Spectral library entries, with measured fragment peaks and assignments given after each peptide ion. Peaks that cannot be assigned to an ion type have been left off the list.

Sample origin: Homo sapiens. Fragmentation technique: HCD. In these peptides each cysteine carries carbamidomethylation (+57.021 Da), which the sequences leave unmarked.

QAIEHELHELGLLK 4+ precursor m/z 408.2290
1. 110.07|999 = immonium H
2. 129.10|654 = y1-H2O+
3. 130.09|552 = y1-NH3+
4. 143.12|60 = internal-LG-CO
5. 147.11|593 = y1+
6. 171.11|72 = internal-LG
7. 182.09|112 = b2-H2O+
8. 183.08|93 = b2-NH3+
9. 215.14|116 = internal-IE-CO
10. 242.19|79 = y2-H2O+
11. 243.13|64 = internal-IE
12. 249.10|96 = internal-EH-H2O
13. 260.20|274 = y2+
14. 267.11|176 = internal-EH
15. 345.66|79 = b6-H2O++
16. 380.19|133 = internal-IEH
17. 396.15|67 = internal-EHE
18. 405.25|87 = y7++
19. 424.22|77 = b4-H2O+
20. 430.30|271 = y4+
21. 470.73|135 = b8-H2O++
22. 471.23|202 = b8-NH3++
23. 535.26|143 = b9-H2O++
24. 535.75|290 = b9-NH3++
25. 543.39|118 = y5+
26. 592.29|61 = b10-NH3++
27. 594.84|83 = y10++
28. 620.31|140 = b11-H2O++
29. 620.80|265 = b11-NH3++
30. 650.35|57 = y11-H2O++
31. 659.36|67 = y11++
32. 672.42|110 = y6+
33. 690.32|64 = b6-H2O+
34. 691.30|126 = b6-NH3+
35. 803.40|76 = b7-H2O+
36. 804.39|133 = b7-NH3+
37. 809.49|62 = y7+
Est. probability: 0.99

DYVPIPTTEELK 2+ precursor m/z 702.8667
1. 136.08|42 = immonium Y
2. 147.11|14 = y1+
3. 183.15|347 = internal-PI-CO
4. 197.13|31 = internal-VP
5. 199.11|15 = internal-PT
6. 211.14|161 = internal-PI
7. 251.10|904 = a2+
8. 260.20|34 = y2+
9. 279.10|809 = b2+
10. 310.21|11 = internal-VPI
11. 360.14|22 = internal-TEE
12. 371.23|15 = y3-H2O+
13. 378.17|84 = b3+
14. 389.24|17 = y3+
15. 409.22|151 = y7++
16. 429.20|31 = internal-PTTE
17. 465.76|15 = y8++
18. 475.22|27 = b4+
19. 505.29|14 = y9-H2O++
20. 514.28|42 = y9++
21. 518.28|24 = y4+
22. 558.24|101 = internal-PTTEE
23. 563.82|36 = y10++
24. 619.33|51 = y5+
25. 639.33|22 = internal-PIPTTE
26. 671.32|74 = internal-PTTEEL
27. 720.38|30 = y6+
28. 799.42|43 = y7-H2O+
29. 817.43|999 = y7+
30. 930.51|41 = y8+
31. 1009.56|25 = y9-H2O+
32. 1027.57|971 = y9+
33. 1126.63|26 = y10+
Est. probability: 0.99

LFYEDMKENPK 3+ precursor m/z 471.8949
1. 120.08|999 = immonium F
2. 129.10|268 = y1-H2O+
3. 130.09|30 = y1-NH3+
4. 136.08|740 = immonium Y
5. 147.11|55 = y1+
6. 226.15|134 = y2-H2O+
7. 227.07|18 = internal-ED-H2O
8. 233.16|617 = a2+
9. 244.16|269 = y2+
10. 245.07|33 = internal-ED
11. 260.14|38 = internal-MK
12. 261.16|92 = b2+
13. 265.12|421 = internal-YE-CO
14. 283.14|480 = internal-FY-CO
15. 293.11|159 = internal-YE
16. 308.18|13 = y5++
17. 311.14|111 = internal-FY
18. 341.18|67 = y3-NH3+
19. 358.21|157 = y3+
20. 372.19|36 = internal-KEN
21. 373.70|177 = y6++
22. 408.14|232 = internal-YED
23. 431.21|99 = y7++
24. 469.24|98 = y4-H2O+
25. 486.73|143 = y8-H2O++
26. 487.25|226 = y4+
27. 495.73|95 = y8++
28. 503.23|40 = internal-MKEN
29. 504.21|44 = internal-EDMK
30. 555.21|35 = internal-FYED
31. 577.26|210 = y9++
32. 597.34|17 = y5-H2O+
33. 598.32|17 = y5-NH3+
34. 615.34|262 = y5+
35. 650.80|84 = y10++
36. 728.37|16 = y6-H2O+
37. 746.39|202 = y6+
38. 843.41|35 = y7-H2O+
39. 844.39|51 = y7-NH3+
40. 861.41|342 = y7+
41. 972.45|55 = y8-H2O+
42. 990.46|222 = y8+
Est. probability: 0.99